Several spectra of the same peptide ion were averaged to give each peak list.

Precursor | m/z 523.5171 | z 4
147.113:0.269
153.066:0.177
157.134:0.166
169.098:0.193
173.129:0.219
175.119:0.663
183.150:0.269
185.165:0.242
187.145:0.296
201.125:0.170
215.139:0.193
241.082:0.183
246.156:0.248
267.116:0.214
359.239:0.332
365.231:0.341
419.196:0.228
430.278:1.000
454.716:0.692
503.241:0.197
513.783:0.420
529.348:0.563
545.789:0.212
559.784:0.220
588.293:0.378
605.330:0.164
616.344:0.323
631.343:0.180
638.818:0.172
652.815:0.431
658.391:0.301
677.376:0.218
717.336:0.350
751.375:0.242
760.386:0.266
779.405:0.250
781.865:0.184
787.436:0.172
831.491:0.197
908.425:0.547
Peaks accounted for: 175.119: y1 +R, 246.156: y2 +A, 359.239: y3 +L, 430.278: y4 +A, 529.348: y5 +V, 658.391: y6 +E, 787.436: y7 +E, 419.196: b8^2, 908.425: b9 +A, 454.716: b9^2, 503.241: b10^2 +P, 559.784: b11^2 +L, 588.293: b12^2 +G, 652.815: b13^2 +E, 717.336: b14^2 +E, 781.865: b15^2 +E, 169.098: int AP
ID: AGKEEAH[Carbamidomethyl]GAPLGEEEVALAR [toss-up, 45%]; [Carbamidomethyl]-AGKEEAHGAPLGEEEVALAR [long shot, 25%]; AGK[Carbamidomethyl]EEAHGAPLGEEEVALAR [long shot, 10%]; AGKEE[Carbamidomethyl]AHGAPLGEEEVALAR [long shot, 10%]

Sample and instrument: Species: Escherichia coli. Fragmentation: HCD.